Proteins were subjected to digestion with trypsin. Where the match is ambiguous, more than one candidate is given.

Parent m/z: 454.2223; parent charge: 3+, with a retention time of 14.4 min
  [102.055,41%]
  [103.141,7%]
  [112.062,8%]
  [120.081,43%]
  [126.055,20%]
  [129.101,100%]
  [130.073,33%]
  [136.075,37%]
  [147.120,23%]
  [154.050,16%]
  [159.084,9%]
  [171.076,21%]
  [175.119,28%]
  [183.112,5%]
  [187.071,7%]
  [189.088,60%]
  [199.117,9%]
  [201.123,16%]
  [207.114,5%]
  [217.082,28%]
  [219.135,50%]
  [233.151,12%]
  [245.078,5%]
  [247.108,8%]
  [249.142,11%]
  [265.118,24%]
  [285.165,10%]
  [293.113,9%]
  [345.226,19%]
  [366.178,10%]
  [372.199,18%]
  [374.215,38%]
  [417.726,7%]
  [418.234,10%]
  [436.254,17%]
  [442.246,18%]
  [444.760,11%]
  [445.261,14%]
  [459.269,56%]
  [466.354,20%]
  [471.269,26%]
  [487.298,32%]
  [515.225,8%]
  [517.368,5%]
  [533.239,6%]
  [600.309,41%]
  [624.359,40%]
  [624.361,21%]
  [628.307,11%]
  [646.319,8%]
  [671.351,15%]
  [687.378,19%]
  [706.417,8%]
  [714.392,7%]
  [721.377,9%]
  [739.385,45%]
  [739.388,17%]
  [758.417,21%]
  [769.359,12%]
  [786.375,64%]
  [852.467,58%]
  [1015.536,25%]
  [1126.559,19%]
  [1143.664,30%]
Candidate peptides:
- SEEYLDHIAQR, probability 0.99
Elemental formula: C58H89N17O21
Calculated monoisotopic mass: 1359.6419 Da
Bonds covered: 8 of 10
Cleavage: one end was not made by the enzyme
Residues whose order the peaks leave open: S1-E2, A9-Q10
Matched peaks: 102.055: imm(E); 136.075: imm(Y); 175.119: y1; 189.088: a2; 217.082: b2; 285.165: y2-H2O; 366.178: internal LDH; 374.215: y3; 487.298: y4; 624.359: y5; 628.307: y10-H2O++; 721.377: y6-H2O; 739.385: y6; 852.467: y7; 1015.536: y8; 1126.559: y9-H2O